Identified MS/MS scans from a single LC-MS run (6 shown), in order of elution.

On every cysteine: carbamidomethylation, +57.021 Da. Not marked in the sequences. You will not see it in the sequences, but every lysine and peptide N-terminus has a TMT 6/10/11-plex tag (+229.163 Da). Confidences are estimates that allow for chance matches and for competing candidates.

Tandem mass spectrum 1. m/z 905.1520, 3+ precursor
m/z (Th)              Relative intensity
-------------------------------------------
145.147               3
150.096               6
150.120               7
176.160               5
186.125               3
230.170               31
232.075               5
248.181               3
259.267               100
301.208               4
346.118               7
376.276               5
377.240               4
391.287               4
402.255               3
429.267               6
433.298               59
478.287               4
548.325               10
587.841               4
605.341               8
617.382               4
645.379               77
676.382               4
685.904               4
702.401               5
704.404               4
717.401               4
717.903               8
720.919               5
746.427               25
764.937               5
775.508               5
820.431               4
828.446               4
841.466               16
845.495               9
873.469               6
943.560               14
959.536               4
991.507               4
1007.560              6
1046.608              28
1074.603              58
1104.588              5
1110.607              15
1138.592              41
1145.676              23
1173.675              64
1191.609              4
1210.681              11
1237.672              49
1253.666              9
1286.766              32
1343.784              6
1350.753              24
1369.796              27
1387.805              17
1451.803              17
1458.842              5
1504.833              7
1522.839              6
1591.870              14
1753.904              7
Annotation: 376.28 [y1 +K] | 433.30 [y2 +G] | 548.33 [y3 +D] | 645.38 [y4 +P] | 746.43 [y5 +T] | 845.50 [y6 +V] | 959.54 [y7 +N] | 402.26 [b3++ +SKE] | 1007.56 [b5 +M[Oxidation]G] | 1138.59 [b6 +M] | 1237.67 [b7 +V] | 1350.75 [b8 +I] | 1451.80 [b9 +T] | 1522.84 [b10 +A] | 1753.90 [b12 +CA] | 943.56 [b5-CH4SO] | 1074.60 [b6-CH4SO] | 1173.68 [b7-CH4SO] | 1387.81 [b9-CH4SO] | 717.40 [b9-H2O++] | 1458.84 [b10-CH4SO] | 1504.83 [b10-H2O] | 775.51 [a3] | 1110.61 [a6] | 346.12 [internal-CAN] | 230.17 [cleaved tag] | 717.90 [b9-H2O++ M+1]
Proposed peptide: SKEM[Oxidation]GMVITACANVTPDGK picked at isotope +1, 0.98
Molecular formula: C106[13C]12H201N26[15N]3O36S3
Calculated monoisotopic mass: 2711.4265 Da
Explained intensity: 60%
Measured neutral mass: 2712.434 Da (M+1 peak)
Stretches of unproven order: S1-E3, M4-G5, C11-A12

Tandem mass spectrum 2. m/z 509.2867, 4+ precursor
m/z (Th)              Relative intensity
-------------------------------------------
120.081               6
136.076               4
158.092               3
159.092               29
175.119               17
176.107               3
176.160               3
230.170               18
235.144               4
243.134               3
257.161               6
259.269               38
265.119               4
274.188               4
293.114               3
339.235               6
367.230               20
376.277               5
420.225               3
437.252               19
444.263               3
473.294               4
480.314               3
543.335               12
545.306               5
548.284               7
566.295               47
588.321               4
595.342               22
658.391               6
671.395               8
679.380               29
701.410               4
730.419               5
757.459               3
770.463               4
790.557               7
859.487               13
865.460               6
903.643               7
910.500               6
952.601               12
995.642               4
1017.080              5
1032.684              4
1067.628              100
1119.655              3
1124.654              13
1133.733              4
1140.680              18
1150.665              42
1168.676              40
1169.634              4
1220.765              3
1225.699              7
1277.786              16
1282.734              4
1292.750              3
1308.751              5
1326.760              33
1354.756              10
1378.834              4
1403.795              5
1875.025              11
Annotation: 175.12 [y1 +R] | 274.19 [y2 +V] | 437.25 [y3 +Y] | 566.30 [y4 +E] | 679.38 [y5 +I] | 865.46 [y6 +W] | 367.23 [b1 +H] | 480.31 [b2 +L] | 595.34 [b3 +D] | 952.60 [b4 +K] | 1067.63 [b5 +D] | 1168.68 [b6 +T] | 1354.76 [b7 +W] | 158.09 [y1-NH3] | 257.16 [y2-NH3] | 420.23 [y3-NH3] | 548.28 [y4-H2O] | 1150.67 [b6-H2O] | 339.24 [a1] | 1140.68 [a6] | 1326.76 [a7] | 243.13 [internal-IE] | 265.12 [internal-EY-CO] | 293.11 [internal-EY] | 473.29 [internal-DK] | 588.32 [internal-DKD] | 701.41 [internal-LDKD] | 136.08 [Imm-Y] | 159.09 [Imm-W] | 230.17 [cleaved tag]
Proposed peptide: HLDKDTWIEYVR picked at isotope +1, 0.99
Molecular formula: C88[13C]8H147N21[15N]2O25
Calculated monoisotopic mass: 2032.1148 Da
Explained intensity: 69%
Measured neutral mass: 2033.118 Da (M+1 peak)
Stretches of unproven order: none

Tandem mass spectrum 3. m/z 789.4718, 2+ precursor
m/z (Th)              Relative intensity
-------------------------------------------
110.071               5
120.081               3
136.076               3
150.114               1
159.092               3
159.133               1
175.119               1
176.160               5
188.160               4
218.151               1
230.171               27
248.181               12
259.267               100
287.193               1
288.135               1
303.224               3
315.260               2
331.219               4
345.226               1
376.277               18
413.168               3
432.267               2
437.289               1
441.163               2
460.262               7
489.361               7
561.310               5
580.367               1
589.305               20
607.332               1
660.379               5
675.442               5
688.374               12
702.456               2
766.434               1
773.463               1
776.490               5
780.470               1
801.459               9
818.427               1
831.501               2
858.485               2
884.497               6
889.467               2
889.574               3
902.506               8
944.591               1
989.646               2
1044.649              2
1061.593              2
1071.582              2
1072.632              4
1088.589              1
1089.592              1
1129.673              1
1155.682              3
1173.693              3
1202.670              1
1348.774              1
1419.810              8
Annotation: 376.28 [y1 +K] | 489.36 [y2 +I] | 675.44 [y3 +W] | 776.49 [y4 +T] | 889.57 [y5 +L] | 331.22 [b1 +T] | 460.26 [b2 +E] | 589.31 [b3 +E] | 688.37 [b4 +V] | 801.46 [b5 +L] | 902.51 [b6 +T] | 1088.59 [b7 +W] | 884.50 [b6-H2O] | 303.22 [a1] | 432.27 [a2] | 561.31 [a3] | 660.38 [a4] | 773.46 [a5] | 159.09 [Imm-W] | 230.17 [cleaved tag] | 1089.59 [b7 M+1]
Proposed peptide: TEEVLTWIK picked at isotope +1, 0.99
Molecular formula: C68[13C]8H123N13[15N]2O20
Calculated monoisotopic mass: 1575.9278 Da
Explained intensity: 44%
Measured neutral mass: 1576.929 Da (M+1 peak)
Stretches of unproven order: none

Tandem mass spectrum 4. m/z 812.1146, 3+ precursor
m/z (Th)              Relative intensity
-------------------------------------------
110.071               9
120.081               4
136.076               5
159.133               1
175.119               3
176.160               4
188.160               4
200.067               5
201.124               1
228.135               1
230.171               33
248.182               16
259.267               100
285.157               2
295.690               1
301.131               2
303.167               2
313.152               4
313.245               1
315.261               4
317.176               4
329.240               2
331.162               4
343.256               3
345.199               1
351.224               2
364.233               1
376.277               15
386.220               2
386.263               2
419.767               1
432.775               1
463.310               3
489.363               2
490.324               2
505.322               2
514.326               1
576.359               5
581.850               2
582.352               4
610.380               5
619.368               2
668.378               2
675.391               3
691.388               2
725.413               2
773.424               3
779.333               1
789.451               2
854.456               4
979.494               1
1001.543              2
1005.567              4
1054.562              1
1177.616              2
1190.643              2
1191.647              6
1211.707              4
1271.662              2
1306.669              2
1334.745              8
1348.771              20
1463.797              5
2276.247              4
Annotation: 376.28 [y1 +K] | 463.31 [y2 +S] | 610.38 [y3 +F] | 725.41 [y4 +D] | 1271.66 [y9] | 343.26 [b1 +L] | 490.32 [b2 +F] | 619.37 [b3 +E] | 581.85 [b6++ +KAD] | 1334.75 [b8 +GD] | 315.26 [a1] | 120.08 [Imm-F] | 230.17 [cleaved tag] | 582.35 [b6++ M+1]
Proposed peptide: LFEKADGDVFQDFSK picked at isotope +1, 0.85
Molecular formula: C104[13C]12H176N21[15N]3O32
Calculated monoisotopic mass: 2432.3196 Da
Explained intensity: 25%
Measured neutral mass: 2433.322 Da (M+1 peak)
Stretches of unproven order: K4-D6, G7-D8, V9-Q11

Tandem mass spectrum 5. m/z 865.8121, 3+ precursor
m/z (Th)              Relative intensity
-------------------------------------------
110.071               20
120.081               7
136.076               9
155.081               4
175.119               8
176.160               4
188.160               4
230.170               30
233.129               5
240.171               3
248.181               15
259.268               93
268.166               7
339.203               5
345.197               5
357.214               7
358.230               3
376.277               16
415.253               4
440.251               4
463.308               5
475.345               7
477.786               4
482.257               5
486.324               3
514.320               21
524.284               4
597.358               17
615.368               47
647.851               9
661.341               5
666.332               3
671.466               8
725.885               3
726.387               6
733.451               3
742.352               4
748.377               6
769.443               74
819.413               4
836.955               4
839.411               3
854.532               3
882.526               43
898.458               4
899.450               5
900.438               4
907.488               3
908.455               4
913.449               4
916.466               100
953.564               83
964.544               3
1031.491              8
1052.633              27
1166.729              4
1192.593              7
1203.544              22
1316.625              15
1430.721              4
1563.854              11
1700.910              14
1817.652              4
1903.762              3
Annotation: 175.12 [y1 +R] | 524.28 [y4 +SYV] | 661.34 [y5 +H] | 748.38 [y6 +S] | 819.41 [y7 +A] | 916.47 [y8 +P] | 1031.49 [y9 +D] | 1203.54 [y11 +GD] | 1316.63 [y12 +I] | 358.23 [b1 +Q] | 415.25 [b2 +G] | 514.32 [b3 +V] | 615.37 [b4 +T] | 769.44 [b6 +PG] | 882.53 [b7 +L] | 953.56 [b8 +A] | 1052.63 [b9 +V] | 898.46 [y8-H2O] | 597.36 [b4-H2O] | 486.32 [a3] | 854.53 [a7] | 155.08 [internal-PG] | 268.17 [internal-PGL] | 339.20 [internal-PGLA] | 110.07 [Imm-H] | 136.08 [Imm-Y] | 230.17 [cleaved tag]
Proposed peptide: QGVTPGLAVILIGDDPASHSYVR picked at isotope +1, 0.99
Molecular formula: C113[13C]4H189N30[15N]O35
Calculated monoisotopic mass: 2593.4067 Da
Explained intensity: 66%
Measured neutral mass: 2594.414 Da (M+1 peak)
Stretches of unproven order: P5-G6, G13-D14, S20-V22

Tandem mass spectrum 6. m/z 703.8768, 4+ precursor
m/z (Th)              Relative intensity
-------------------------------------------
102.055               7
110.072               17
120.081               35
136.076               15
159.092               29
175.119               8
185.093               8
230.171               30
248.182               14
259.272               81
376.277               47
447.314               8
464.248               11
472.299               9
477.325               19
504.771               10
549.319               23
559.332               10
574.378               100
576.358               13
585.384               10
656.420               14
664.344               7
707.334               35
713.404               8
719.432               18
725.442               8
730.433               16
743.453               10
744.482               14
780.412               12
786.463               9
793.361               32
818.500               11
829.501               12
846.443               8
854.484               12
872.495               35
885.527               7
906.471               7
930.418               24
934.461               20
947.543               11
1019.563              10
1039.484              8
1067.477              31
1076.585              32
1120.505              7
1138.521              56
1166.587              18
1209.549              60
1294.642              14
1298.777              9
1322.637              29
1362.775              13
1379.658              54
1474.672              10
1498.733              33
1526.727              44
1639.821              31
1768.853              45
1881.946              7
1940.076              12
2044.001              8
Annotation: 376.28 [y1 +K] | 477.33 [y2 +T] | 574.38 [y3 +P] | 744.48 [y5 +GL] | 793.36 [b5] | 930.42 [b6 +H] | 1067.48 [b7 +H] | 1138.52 [b8 +A] | 1209.55 [b9 +A] | 1322.64 [b10 +I] | 1379.66 [b11 +G] | 1526.73 [b12 +F] | 1639.82 [b13 +I] | 1768.85 [b14 +E] | 1881.95 [b15 +L] | 1120.51 [b8-H2O] | 1039.48 [a7] | 1294.64 [a10] | 1498.73 [a12] | 102.06 [Imm-E] | 110.07 [Imm-H] | 120.08 [Imm-F] | 159.09 [Imm-W] | 230.17 [cleaved tag]
Proposed peptide: DDAFDHHAAIGFIELWGLPTK picked at isotope +1, 0.99
Molecular formula: C126[13C]8H197N29[15N]2O35
Calculated monoisotopic mass: 2810.4797 Da
Explained intensity: 57%
Measured neutral mass: 2811.478 Da (M+1 peak)
Stretches of unproven order: D1-D5, G17-L18

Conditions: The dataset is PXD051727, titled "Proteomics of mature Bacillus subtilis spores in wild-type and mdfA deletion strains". In terms of species, the sample is from Bacillus subtilis PY79. Digestion was done with trypsin. The instrument used was Orbitrap Fusion.